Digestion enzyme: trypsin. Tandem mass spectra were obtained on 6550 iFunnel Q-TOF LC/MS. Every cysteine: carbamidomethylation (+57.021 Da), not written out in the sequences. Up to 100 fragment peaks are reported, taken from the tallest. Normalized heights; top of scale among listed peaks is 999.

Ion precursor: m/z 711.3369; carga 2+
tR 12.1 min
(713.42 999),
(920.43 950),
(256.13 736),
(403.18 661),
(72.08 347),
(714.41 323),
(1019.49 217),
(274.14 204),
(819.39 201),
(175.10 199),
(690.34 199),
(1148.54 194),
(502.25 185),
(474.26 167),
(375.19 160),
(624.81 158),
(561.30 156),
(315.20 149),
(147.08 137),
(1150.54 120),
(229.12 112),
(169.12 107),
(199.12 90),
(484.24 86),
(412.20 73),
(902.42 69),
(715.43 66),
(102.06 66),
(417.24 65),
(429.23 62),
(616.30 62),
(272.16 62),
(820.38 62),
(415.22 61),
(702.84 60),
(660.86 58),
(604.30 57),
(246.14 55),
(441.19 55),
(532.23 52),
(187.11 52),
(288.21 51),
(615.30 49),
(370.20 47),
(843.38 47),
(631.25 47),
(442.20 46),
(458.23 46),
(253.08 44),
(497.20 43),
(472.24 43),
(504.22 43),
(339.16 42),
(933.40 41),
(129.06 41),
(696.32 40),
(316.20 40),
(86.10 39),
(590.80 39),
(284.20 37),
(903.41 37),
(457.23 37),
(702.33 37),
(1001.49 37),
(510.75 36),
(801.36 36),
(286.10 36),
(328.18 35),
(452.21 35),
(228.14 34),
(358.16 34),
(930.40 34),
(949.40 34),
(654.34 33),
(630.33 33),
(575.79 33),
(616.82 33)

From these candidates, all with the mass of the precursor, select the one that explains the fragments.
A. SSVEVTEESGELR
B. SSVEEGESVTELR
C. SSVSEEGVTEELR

Answer A: SSVEVTEESGELR. Count of matched b and y ions: 12 for A, 7 for B and 4 for C.

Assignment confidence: high
Identified fragments: 72.08 = imm. V | 86.10 = imm. L/I | 102.06 = imm. E | 147.08 = a2 | 187.11 = internal-SV | 229.12 = internal-VE | 246.14 = a3 | 256.13 = b3-18 | 274.14 = b3 | 288.21 = y2 | 328.18 = internal-VEV | 375.19 = a4 | 403.18 = b4 | 415.22 = internal-SVEV | 417.24 = y3 | 452.21 = y8-17(2+) | 474.26 = y4 | 484.24 = b5-18 | 502.25 = b5 | 561.30 = y5 | 615.30 = y11-18(2+) | 690.34 = y6 | 702.33 = prec-18(2+) | 801.36 = y7-18 | 819.39 = y7 | 843.38 = b8-18 | 902.42 = y8-18 | 903.41 = y8-17 | 920.43 = y8 | 930.40 = b9-18 | 1001.49 = y9-18 | 1019.49 = y9 | 1148.54 = y10